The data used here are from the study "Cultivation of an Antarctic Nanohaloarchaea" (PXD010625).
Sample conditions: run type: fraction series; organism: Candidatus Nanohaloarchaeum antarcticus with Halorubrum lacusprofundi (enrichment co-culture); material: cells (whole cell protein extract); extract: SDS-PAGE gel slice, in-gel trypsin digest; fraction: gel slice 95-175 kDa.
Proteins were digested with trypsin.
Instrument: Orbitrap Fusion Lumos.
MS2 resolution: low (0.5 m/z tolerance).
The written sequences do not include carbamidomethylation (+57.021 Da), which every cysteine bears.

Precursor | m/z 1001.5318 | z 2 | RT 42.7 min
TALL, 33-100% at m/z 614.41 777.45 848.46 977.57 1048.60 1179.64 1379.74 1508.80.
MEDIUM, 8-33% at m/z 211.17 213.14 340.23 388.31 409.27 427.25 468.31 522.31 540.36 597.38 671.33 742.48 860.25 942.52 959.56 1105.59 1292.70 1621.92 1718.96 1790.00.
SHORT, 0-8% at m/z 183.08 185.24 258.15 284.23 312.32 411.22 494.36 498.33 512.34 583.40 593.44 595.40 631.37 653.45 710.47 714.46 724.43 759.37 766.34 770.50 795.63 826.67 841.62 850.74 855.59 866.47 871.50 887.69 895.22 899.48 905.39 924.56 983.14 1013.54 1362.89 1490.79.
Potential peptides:
#1 LVAPLESLMGE(me)AYPELQK (fair, 70%)
Precursor neutral mass: 2001.049 Da
Labelled peaks: 185.24 [a2], 213.14 [b2], 258.15 [y2-NH3], 284.23 [b3], 388.31 [y3], 494.36 [b5], 595.40 [a6], 597.38 [y5-NH3], 614.41 [y5], 710.47 [b7], 759.37 [y6-H2O], 777.45 [y6], 795.63 [a8], 848.46 [y7], 860.25 [y15++], 1048.60 [y9], 1179.64 [y10], 1292.70 [y11], 1379.74 [y12], 1490.79 [y13-H2O], 1508.80 [y13], 1621.92 [y14], 1718.96 [y15], 1790.00 [y16]